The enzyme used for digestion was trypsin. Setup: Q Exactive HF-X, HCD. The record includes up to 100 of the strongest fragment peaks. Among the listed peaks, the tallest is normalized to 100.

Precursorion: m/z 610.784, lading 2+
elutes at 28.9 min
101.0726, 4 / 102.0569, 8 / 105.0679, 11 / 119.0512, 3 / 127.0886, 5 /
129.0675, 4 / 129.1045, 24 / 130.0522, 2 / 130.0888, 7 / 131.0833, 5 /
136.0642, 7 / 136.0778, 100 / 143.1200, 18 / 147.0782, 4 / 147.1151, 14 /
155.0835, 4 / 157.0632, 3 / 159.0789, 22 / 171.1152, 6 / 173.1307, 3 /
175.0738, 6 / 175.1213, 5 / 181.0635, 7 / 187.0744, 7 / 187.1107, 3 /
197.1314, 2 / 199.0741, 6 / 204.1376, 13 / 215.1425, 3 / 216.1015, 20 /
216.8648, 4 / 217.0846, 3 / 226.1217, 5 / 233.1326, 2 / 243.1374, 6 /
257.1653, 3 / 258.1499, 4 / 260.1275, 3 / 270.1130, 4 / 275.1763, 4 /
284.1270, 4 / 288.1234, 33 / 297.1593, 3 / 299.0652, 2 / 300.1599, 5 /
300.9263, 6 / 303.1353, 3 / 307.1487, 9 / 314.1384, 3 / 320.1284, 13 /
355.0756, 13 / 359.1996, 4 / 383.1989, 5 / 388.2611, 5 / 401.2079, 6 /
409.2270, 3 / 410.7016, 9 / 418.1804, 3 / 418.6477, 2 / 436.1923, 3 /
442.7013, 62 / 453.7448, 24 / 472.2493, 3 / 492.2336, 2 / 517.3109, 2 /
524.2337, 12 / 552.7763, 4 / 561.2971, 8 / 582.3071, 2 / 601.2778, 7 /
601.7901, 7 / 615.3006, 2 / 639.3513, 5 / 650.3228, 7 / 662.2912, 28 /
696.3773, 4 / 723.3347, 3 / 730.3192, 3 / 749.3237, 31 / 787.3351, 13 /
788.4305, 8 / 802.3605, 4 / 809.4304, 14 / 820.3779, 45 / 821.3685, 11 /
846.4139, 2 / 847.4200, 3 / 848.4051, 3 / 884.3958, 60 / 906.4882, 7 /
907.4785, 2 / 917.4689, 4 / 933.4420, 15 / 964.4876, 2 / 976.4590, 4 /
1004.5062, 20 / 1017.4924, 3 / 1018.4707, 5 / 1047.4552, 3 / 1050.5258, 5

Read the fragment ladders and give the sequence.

Precursor m/z 610.784, charge 2+, neutral mass 1219.553 Da.

Here is the y series, read from the C-terminus and starting from water plus a proton (19.018):
y1 147.1151: +128.0973 = K
y2 307.1487: +160.0336 = C(+57.02)
y3 436.1923: +129.0436 = E
y5 662.2912: +226.0989 = possibly E + P
y6 749.3237: +87.0325 = S
y8 933.4420: +184.1183 = possibly A + L/I
Subtracting the last y ion from MH+: 287.12 = possibly T + W

b series, read from the N-terminus, beginning at a proton (1.007):
b2 159.0789: +158.0716 = possibly A + S, or G + T
b3 288.1234: +129.0445 = E
b4 401.2079: +113.0845 = L/I
b5 472.2493: +71.0414 = A

Combined: {158.0716}ELAS{226.0989}EC(cam)K. These steps give only the mass of each gap. L stands for leucine or isoleucine, which have the same mass.

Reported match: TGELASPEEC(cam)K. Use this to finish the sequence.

- TG: calculated 158.069, observed 158.0716
- PE: calculated 226.095, observed 226.0989
Its calculated mass is 1219.539 Da, and the precursor gives 1219.553.

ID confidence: high
Annotation:
b3 288.12
y6 749.32
y5 662.29
y1-H2O 129.10
b2 159.08
y8 933.44
y1 147.12
y2 307.15
imm E 102.06
y1-NH3 130.09
b4 401.21
int GEL 300.16
a2 131.08
b4-H2O 383.20
b3-H2O 270.11
b5 472.25
int SPE 314.14
y3-H2O 418.18
a3 260.13
y3 436.19